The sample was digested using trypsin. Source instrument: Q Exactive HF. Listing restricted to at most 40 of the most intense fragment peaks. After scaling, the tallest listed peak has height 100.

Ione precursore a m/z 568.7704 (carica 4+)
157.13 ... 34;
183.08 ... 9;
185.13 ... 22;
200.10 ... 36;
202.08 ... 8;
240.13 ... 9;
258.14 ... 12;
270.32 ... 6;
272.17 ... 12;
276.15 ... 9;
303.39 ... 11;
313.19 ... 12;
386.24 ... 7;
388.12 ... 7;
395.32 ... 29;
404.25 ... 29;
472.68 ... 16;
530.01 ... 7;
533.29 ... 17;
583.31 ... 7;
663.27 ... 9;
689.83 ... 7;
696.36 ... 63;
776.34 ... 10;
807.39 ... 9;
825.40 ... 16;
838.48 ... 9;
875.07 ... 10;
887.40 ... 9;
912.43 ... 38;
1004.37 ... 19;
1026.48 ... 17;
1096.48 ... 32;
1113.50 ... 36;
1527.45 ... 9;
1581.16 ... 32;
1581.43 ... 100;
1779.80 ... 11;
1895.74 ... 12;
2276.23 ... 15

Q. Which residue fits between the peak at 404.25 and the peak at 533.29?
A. The interval measures 129.04 and matches glutamate (E), residue mass 129.04.

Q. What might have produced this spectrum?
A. IAQIKEEM[+15.9949]EASNSEYEKEK 99%

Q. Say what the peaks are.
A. 157.13 = a2, 185.13 = b2, 200.10 = int. AQ, 202.08 = int. SN, 258.14 = y2-H2O, 276.15 = y2, 313.19 = b3, 386.24 = y3-H2O, 404.25 = y3, 533.29 = y4, 696.36 = y5, 807.39 = y6-H2O, 825.40 = y6, 912.43 = y7, 1026.48 = y8, 1096.48 = y9-NH3, 1113.50 = y9

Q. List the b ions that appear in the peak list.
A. b2 and b3.

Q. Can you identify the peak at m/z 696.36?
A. The signal at m/z 696.36 is annotated y5: the last 5 residues (YEKEK), charge 1+.

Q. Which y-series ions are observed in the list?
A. y2, y3, y4, y5, y6, y7, y8 and y9.